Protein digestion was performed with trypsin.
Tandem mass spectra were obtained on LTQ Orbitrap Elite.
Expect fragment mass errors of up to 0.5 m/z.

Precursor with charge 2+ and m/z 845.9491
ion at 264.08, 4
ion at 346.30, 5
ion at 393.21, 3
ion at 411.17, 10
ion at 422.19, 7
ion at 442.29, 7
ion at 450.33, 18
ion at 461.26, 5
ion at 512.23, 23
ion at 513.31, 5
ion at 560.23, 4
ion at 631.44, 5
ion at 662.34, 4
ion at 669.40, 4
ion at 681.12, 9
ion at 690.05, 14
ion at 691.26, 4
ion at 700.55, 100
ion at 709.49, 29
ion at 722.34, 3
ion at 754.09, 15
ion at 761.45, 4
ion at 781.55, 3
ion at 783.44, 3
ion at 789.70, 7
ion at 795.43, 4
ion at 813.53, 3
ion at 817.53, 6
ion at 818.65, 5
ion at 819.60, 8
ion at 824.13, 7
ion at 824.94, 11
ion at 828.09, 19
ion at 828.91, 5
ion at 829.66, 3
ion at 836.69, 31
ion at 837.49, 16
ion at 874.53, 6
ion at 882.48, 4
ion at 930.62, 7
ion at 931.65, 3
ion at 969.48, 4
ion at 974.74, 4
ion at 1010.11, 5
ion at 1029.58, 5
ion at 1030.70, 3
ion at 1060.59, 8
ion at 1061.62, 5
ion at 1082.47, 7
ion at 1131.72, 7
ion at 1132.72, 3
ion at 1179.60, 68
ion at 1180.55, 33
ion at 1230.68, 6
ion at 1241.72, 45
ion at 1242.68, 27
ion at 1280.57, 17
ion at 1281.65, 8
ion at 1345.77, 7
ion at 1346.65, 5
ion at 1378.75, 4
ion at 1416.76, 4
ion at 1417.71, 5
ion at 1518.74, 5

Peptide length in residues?
The peptide has 16 residues.

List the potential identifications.
LAGAHPDVLWAVDAQK, almost certain

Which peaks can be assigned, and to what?
- y3, 346.30
- a5, 422.19
- b5, 450.33
- y4, 461.26
- y5, 560.23
- y6, 631.44
- b7, 662.34
- y12-H2O++, 681.12
- y12++, 690.05
- y14++, 754.09
- b8, 761.45
- y15++, 789.70
- y7, 817.53
- prec-H2O++, 836.69
- b9, 874.53
- y8, 930.62
- y8 isotope, 931.65
- y9, 1029.58
- y9 isotope, 1030.70
- b10, 1060.59
- b10 isotope, 1061.62
- b11, 1131.72
- b11 isotope, 1132.72
- b12, 1230.68
- y11, 1241.72
- y11 isotope, 1242.68
- b13, 1345.77
- b13 isotope, 1346.65
- y12, 1378.75
- b14, 1416.76

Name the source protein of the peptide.
Uncharacterized protein (Tb11.02.3670, Q385I0), residues 23 to 38.

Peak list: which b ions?
b5, b7, b8, b9, b10, b11, b12, b13 and b14.

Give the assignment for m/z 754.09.
The identity of the m/z 754.09 peak is y14++: the last 14 residues (GAHPDVLWAVDAQK), charge 2+.

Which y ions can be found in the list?
y3, y4, y5, y6, y7, y8, y9, y11, y12, y14 and y15.